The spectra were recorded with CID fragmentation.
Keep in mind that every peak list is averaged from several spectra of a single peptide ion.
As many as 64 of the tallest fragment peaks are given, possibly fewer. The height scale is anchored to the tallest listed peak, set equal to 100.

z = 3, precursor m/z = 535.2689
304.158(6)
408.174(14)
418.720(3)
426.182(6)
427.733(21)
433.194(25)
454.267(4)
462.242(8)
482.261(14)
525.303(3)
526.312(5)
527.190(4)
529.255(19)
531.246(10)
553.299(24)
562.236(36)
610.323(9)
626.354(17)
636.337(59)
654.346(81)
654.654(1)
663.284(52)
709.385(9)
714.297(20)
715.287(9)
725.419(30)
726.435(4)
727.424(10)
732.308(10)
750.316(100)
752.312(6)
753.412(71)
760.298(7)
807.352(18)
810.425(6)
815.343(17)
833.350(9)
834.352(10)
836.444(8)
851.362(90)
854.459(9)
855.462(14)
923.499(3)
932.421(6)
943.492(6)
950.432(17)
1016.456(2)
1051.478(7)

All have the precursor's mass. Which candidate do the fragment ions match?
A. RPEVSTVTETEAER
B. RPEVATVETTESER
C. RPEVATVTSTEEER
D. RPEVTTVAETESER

It's C: RPEVATVTSTEEER.

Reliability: secure
Ion assignments: y2 at 304.158, b8-H2O++ at 418.720, y7++ at 426.182, b8++ at 427.733, y3 at 433.194, a4 at 454.267, b9-H2O++ at 462.242, b4 at 482.261, a5 at 525.303, p-H2O+++ at 529.255, b5 at 553.299, y4 at 562.236, a6 at 626.354, b6-H2O at 636.337, b6 at 654.346, y5 at 663.284, a7 at 725.419, a7 isotope at 726.435, y6-H2O at 732.308, y6 at 750.316, b7 at 753.412, y7-H2O at 833.350, b8-H2O at 836.444, y7 at 851.362, b8 at 854.459, y8-H2O at 932.421, y8 at 950.432, y9 at 1051.478